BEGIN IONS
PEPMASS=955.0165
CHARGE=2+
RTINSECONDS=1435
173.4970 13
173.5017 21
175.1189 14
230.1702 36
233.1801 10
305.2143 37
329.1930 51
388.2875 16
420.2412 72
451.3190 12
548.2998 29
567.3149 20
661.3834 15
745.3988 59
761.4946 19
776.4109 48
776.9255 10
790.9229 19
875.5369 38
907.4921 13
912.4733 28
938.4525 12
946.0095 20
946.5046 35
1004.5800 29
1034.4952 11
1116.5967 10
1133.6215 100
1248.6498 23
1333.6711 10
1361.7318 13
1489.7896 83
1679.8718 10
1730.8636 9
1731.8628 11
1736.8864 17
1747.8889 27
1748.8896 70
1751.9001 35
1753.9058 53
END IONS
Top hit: [TMTpro]-DGALDEENK[TMTpro]PGR
Probability correct: 0.99
Modifications: a TMTpro tag on the N-terminus and a TMTpro tag on K9
Explained intensity: 64%
Backbone bonds with an ion: 9 of 11
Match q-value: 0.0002
Order not fixed by the main ion series: G2-A3, P10-G11
Ion assignments:
| m/z | ion |
|---|---|
| 1133.6215 | y7 |
| 1489.7896 | y11 |
| 420.2412 | b1 |
| 745.3988 | y11^2 |
| 329.1930 | y3 |
| 776.4109 | b5 |
| 875.5369 | y5 |
| 305.2143 | tag ion |
| 946.5046 | prec-NH3^2 |
| 1004.5800 | y6 |
| 548.2998 | b3 |
| 1248.6498 | y8 |
| 567.3149 | y7^2 |
| 946.0095 | prec-H2O^2 |
| 790.9229 | b9^2 |
| 761.4946 | y4 |
| 661.3834 | b4 |
| 175.1189 | y1 |
| 1361.7318 | y9 |
| 1034.4952 | b7 |
| 1116.5967 | y7-NH3 |

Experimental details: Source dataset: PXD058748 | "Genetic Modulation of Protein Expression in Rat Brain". Material from Rattus norvegicus was analysed. Experimental condition: material: whole brain. The proteins underwent trypsin digestion. For these measurements the instrument was Orbitrap Fusion and fragmentation was done by HCD.